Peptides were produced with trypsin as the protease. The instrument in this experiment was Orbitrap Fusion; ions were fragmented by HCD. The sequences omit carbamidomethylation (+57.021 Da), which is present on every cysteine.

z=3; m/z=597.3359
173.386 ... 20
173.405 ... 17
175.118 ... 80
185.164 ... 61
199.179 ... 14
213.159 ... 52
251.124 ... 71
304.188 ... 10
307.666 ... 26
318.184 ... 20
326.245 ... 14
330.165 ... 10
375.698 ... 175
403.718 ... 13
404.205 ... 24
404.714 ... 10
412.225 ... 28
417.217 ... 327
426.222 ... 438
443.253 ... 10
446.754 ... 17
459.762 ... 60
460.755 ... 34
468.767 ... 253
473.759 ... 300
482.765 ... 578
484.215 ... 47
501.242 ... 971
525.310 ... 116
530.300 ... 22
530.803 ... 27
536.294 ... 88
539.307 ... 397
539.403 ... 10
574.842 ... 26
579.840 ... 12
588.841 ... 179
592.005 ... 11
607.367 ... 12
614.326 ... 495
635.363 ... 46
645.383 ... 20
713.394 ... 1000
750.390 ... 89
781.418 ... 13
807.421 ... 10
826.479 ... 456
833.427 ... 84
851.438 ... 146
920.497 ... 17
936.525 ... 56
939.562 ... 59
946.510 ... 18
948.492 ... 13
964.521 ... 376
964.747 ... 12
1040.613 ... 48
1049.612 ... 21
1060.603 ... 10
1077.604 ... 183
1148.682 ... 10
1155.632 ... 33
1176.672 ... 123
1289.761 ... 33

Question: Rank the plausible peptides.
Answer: LREHVDTLIVIPNDR 99%

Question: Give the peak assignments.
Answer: 175.118 (y1), 185.164 (int(IV-CO)), 213.159 (int(IV)), 251.124 (y4++), 307.666 (y5++), 318.184 (b5++), 326.245 (int(LIV)), 330.165 (int(DTL)), 375.698 (b6++), 417.217 (b7-H2O++), 426.222 (b7++), 443.253 (int(DTLI)), 473.759 (b8-H2O++), 482.765 (b8++), 484.215 (y4-NH3), 501.242 (y4), 530.300 (b9-H2O++), 530.803 (b9-H2O++ isotope), 536.294 (b4), 539.307 (b9++), 579.840 (b10-H2O++), 588.841 (b10++), 607.367 (a5), 614.326 (y5), 635.363 (b5), 645.383 (b11++), 713.394 (y6), 750.390 (b6), 826.479 (y7), 833.427 (b7-H2O), 851.438 (b7), 936.525 (a8), 939.562 (y8), 946.510 (b8-H2O), 964.521 (b8), 1040.613 (y9), 1049.612 (a9), 1077.604 (b9), 1148.682 (a10), 1155.632 (y10), 1176.672 (b10), 1289.761 (b11)

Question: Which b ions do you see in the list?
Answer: b4, b5, b6, b7, b8, b9, b10 and b11.

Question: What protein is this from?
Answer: Cell division protein FtsZ (ftsZ, A0A0D8FTN2), residues 151 to 165.

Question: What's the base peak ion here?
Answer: Identity of m/z 713.394: y6 - the last 6 residues (VIPNDR), charge 1+.